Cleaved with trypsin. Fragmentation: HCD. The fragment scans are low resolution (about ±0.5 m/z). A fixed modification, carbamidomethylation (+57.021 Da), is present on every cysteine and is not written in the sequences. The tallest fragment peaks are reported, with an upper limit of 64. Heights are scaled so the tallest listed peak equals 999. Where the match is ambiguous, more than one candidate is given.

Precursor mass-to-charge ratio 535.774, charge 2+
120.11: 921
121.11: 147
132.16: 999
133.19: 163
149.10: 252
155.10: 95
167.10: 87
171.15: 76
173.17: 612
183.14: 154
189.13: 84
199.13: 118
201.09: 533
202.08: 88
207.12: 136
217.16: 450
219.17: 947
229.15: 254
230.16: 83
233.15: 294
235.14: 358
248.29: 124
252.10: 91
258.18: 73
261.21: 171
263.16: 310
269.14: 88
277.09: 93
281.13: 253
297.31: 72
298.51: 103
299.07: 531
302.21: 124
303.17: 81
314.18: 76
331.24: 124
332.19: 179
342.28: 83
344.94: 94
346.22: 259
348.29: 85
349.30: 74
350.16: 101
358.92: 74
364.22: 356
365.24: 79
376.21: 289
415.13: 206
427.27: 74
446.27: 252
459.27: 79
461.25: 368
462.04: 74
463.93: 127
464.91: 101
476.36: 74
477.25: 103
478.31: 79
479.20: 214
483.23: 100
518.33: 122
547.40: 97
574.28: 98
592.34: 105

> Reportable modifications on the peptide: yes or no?
No, nothing to report.

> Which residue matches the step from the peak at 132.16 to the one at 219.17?
The gap amounts to 87.01; the matching residue is serine (S) at residue mass 87.03.

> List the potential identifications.
IDFSEFLSL
Est. probability: 0.99

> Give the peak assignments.
- imm F, 120.11
- y1+, 132.16
- a2+, 201.09
- y2+, 219.17
- b2+, 229.15
- y3-H2O+, 314.18
- y3+, 332.19
- a3+, 348.29
- b3+, 376.21
- b5-H2O+, 574.28
- b5+, 592.34

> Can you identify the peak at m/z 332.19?
The peak at m/z 332.19 is assigned to y3+, which represents the last 3 residues (LSL), charge 1+.

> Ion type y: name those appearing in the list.
y1, y2 and y3.

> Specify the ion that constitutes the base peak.
The peak at m/z 132.16 is the ion y1+, which here means the last residue (L), charge 1+.